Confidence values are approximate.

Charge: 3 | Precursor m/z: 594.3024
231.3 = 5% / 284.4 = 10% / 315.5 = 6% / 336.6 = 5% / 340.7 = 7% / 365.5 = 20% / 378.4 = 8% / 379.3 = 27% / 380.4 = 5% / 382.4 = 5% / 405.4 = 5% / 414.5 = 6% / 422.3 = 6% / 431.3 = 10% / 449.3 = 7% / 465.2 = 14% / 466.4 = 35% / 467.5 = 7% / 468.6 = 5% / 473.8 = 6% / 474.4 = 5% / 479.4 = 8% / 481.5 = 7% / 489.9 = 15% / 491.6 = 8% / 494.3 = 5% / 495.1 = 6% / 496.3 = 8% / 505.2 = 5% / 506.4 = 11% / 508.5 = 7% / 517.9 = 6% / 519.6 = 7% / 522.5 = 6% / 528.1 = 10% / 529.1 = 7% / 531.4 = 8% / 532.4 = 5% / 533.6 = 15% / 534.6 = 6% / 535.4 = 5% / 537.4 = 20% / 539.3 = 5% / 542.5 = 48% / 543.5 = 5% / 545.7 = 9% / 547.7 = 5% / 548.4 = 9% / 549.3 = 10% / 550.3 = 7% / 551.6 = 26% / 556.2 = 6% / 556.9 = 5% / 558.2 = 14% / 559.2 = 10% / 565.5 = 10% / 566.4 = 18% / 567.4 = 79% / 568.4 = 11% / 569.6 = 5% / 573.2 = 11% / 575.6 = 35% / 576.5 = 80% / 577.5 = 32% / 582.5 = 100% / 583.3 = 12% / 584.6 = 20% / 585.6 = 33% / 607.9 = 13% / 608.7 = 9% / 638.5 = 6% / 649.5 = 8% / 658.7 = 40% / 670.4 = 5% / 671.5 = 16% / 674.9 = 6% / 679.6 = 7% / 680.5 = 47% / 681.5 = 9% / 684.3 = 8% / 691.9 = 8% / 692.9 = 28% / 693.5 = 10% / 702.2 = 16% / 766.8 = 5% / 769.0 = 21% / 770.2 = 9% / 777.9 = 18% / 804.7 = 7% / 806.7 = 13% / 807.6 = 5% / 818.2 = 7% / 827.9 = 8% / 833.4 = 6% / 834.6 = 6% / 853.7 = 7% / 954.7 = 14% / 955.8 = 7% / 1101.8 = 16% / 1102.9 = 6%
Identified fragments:
y3: 379.3
y4: 466.4
y5: 567.4
y5²⁺: 284.4
y6: 680.5
y7²⁺: 414.5
y8²⁺: 465.2
y9²⁺: 508.5
y11²⁺: 638.5
b4: 506.4
b7: 853.7
b8: 954.7
b9: 1101.8
b9²⁺: 551.6
b10²⁺: 607.9
b11²⁺: 658.7
b12²⁺: 702.2
y4-NH3: 449.3
b9-H2O²⁺: 542.5
b11-H2O²⁺: 649.5
y3 13C: 380.4
y4 13C: 467.5
y5 13C: 568.4
y6 13C: 681.5
b8 13C: 955.8
b9 13C: 1102.9
Possible peptides:
1. KVYDFLSTFITSGM[Oxidation]R | 99%
Mods: oxidation on M14; Molecular formula: C81H125N19O24S; Calculated mass: 1779.8866 Da; Share of listed intensity explained: 35%; Source protein: Phospholipid transfer protein (PLTP, P55058); Position in protein: 163-177; Species: Homo sapiens; Precursor neutral mass: 1779.885 Da; Order not fixed by the main ion series: K1-D4, F5-L6, G13-R15

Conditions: The sample originates from Homo sapiens. The study compares the proteome of ruptured (ulcerated) regions of human carotid atherosclerotic plaques with stable plaque tissue from the same specimens, using the PROTOMAP approach. The sample: material: carotid atherosclerotic plaque tissue; clinical group: carotid atherosclerosis; method: SDS-PAGE in-gel tryptic digest, label-free LC-MS/MS; fraction: gel band 7. The digestion used trypsin. Fragment ions were generated by CID. The fragment scans are low resolution (about ±0.5 m/z).